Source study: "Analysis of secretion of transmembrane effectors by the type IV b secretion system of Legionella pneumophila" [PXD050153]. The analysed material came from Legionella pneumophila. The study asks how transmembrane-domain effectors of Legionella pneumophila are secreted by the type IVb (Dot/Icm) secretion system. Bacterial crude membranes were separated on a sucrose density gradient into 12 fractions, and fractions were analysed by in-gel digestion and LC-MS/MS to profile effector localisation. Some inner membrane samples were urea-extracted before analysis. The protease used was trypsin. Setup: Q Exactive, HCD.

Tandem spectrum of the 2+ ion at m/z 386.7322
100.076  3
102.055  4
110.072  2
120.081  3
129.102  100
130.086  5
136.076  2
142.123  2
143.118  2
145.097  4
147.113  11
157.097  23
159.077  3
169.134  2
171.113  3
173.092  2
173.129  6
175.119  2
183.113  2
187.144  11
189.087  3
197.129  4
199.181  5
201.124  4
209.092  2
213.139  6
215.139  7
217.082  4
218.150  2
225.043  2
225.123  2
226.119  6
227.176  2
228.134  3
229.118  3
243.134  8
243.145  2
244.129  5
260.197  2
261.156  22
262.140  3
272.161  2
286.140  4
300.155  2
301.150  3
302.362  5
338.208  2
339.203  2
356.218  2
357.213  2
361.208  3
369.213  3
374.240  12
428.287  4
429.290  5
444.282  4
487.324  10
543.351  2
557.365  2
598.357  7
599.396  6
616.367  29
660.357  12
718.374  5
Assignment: GVELLNK - 0.98
Precursor mass error: +1.0 ppm | Intensity explained: 65% | Bond coverage: 5 of 6 | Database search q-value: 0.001
Marked peaks:
100.076  3 "?"
102.055  4 "immonium E"
110.072  2 "?"
120.081  3 "?"
129.102  100 "a_2"
130.086  5 "y_1-NH3"
136.076  2 "?"
142.123  2 "?"
143.118  2 "?"
145.097  4 "?"
147.113  11 "y_1"
157.097  23 "b_2"
159.077  3 "?"
169.134  2 "?"
171.113  3 "?"
173.092  2 "?"
173.129  6 "?"
175.119  2 "?"
183.113  2 "?"
187.144  11 "?"
189.087  3 "?"
197.129  4 "?"
199.181  5 "int. LL-CO"
201.124  4 "int. VE-CO"
209.092  2 "?"
213.139  6 "?"
215.139  7 "int. EL-CO"
217.082  4 "?"
218.150  2 "?"
225.043  2 "?"
225.123  2 "int. EL-H2O"
226.119  6 "?"
227.176  2 "int. LL"
228.134  3 "int. LN"
229.118  3 "int. VE"
243.134  8 "int. EL"
243.145  2 "y_2-H2O"
244.129  5 "y_2-NH3"
260.197  2 "?"
261.156  22 "y_2"
262.140  3 "?"
272.161  2 "?"
286.140  4 "b_3"
300.155  2 "?"
301.150  3 "?"
302.362  5 "?"
338.208  2 "int. ELL-H2O"
339.203  2 "?"
356.218  2 "int. ELL"
357.213  2 "y_3-NH3"
361.208  3 "?"
369.213  3 "?"
374.240  12 "y_3"
428.287  4 "?"
429.290  5 "?"
444.282  4 "?"
487.324  10 "y_4"
543.351  2 "?"
557.365  2 "?"
598.357  7 "y_5-H2O"
599.396  6 "?"
616.367  29 "y_5"
660.357  12 "?"
718.374  5 "?"